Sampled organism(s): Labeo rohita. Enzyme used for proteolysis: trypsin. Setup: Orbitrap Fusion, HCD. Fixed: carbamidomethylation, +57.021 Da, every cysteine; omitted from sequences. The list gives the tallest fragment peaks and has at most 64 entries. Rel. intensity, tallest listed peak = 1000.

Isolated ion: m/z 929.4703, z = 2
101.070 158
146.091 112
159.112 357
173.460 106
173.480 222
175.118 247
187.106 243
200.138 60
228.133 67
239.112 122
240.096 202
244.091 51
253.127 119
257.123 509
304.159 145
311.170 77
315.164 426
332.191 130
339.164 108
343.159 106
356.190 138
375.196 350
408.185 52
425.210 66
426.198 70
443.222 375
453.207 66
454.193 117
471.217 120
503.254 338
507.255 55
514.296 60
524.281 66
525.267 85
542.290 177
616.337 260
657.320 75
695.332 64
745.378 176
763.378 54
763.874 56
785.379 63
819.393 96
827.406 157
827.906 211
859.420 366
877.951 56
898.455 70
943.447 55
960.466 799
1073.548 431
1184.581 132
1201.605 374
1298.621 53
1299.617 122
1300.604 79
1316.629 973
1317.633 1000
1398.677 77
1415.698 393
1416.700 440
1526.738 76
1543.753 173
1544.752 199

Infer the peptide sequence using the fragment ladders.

The precursor appears at m/z 929.4703 with charge 2+; its neutral mass is 1856.926 Da.

y ladder as read from the C-terminus, with water plus a proton (19.018) as the base:
y1 175.118: +156.100 = R
y2 304.159: +129.041 = E
y3 375.196: +71.037 = A
y4 503.254: +128.058 = Q
y5 616.337: +113.083 = L/I
y6 745.378: +129.041 = E
y7 859.420: +114.042 = N
y8 960.466: +101.046 = T
y9 1073.548: +113.082 = L/I
y10 1201.605: +128.057 = Q
y11 1316.629: +115.024 = D
y12 1415.698: +99.069 = V
y13 1543.753: +128.055 = Q
MH+ exceeds the last y ion by 314.18, corresponding to a gap that may be K + W (this step gives no order)

b-ion series, N-terminus onward, starting at 1.007 (a proton):
b 187.106: +186.099 = a gap that may be W, or S + V (this step gives no order)
b 315.164: +128.058 = Q
b 443.222: +128.058 = Q
b 542.290: +99.068 = V
b 657.320: +115.030 = D
b 785.379: +128.059 = Q
b 898.455: +113.076 = L/I

The steps fix (186.099 Da)QQVDQLTNELQAER, where a mass stands for residues that they leave open. L stands for leucine or isoleucine, which have the same mass.

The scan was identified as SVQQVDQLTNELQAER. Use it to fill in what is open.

186.099 Da is SV, whose residues add up to 186.100.
Whole peptide: calculated 1856.923 Da, measured 1856.926.

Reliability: very strong, 99%
Assignments: 101.070: Imm-Q; 159.112: a2; 175.118: y1; 187.106: b2; 200.138: internal VQ-CO; 228.133: internal VQ; 244.091: internal DQ; 257.123: internal QQ; 304.159: y2; 315.164: b3; 343.159: internal QVD; 356.190: internal VQQ; 375.196: y3; 425.210: b4-H2O; 426.198: b4-NH3; 443.222: b4; 471.217: internal QQVD; 503.254: y4; 514.296: a5; 524.281: b5-H2O; 525.267: b5-NH3; 542.290: b5; 616.337: y5; 657.320: b6; 745.378: y6; 763.378: y13-H2O++; 763.874: y13-NH3++; 785.379: b7; 827.406: y14-H2O++; 827.906: y14-NH3++; 859.420: y7; 898.455: b8; 943.447: y8-NH3; 960.466: y8; 1073.548: y9; 1184.581: y10-NH3; 1201.605: y10; 1298.621: y11-H2O; 1299.617: y11-NH3; 1316.629: y11; 1317.633: y11 M+1; 1398.677: y12-NH3; 1415.698: y12; 1416.700: y12 M+1; 1526.738: y13-NH3; 1543.753: y13; 1544.752: y13 M+1